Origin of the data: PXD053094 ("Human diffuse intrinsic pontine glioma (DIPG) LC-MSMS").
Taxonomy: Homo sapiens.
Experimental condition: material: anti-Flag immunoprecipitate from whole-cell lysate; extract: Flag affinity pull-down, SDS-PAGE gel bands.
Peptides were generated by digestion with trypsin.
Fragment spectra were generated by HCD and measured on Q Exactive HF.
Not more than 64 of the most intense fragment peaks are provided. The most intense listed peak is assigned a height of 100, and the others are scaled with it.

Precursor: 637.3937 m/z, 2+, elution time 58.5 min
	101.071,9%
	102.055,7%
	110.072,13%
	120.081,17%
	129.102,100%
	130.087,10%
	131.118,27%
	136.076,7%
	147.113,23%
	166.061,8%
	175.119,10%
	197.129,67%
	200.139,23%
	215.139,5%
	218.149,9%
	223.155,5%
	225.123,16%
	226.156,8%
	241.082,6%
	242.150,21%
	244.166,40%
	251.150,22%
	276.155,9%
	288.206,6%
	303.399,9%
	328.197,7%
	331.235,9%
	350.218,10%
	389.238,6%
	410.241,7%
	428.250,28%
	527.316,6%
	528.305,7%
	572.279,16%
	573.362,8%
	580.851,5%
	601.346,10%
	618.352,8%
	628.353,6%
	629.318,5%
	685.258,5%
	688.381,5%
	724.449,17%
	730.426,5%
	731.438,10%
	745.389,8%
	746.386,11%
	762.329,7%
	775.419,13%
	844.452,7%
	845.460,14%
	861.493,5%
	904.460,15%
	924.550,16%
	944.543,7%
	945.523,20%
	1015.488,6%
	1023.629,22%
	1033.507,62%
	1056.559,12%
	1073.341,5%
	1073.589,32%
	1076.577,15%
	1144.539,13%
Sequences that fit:
1. IHVSIPNRIPK (very strong)
Modified residues: none
Molecular formula: C58H100N18O14
Theoretical neutral mass: 1272.7666 Da
Precursor mass error: +4.9 ppm
Backbone bonds with an ion: 6 of 10
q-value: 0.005
Protein match: Cilia- and flagella-associated protein 97 (CFAP97, Q9P2B7)
Protein positions: 112-122
Taxon: Homo sapiens
Annotation: 147.113 = y1, 244.166 = y2, 724.449 = y6, 1023.629 = y9, 580.851 = y10²⁺, 251.150 = b2, 350.218 = b3, 129.102 = y1-H2O, 130.087 = y1-NH3, 226.156 = y2-H2O, 223.155 = a2, 110.072 = imm H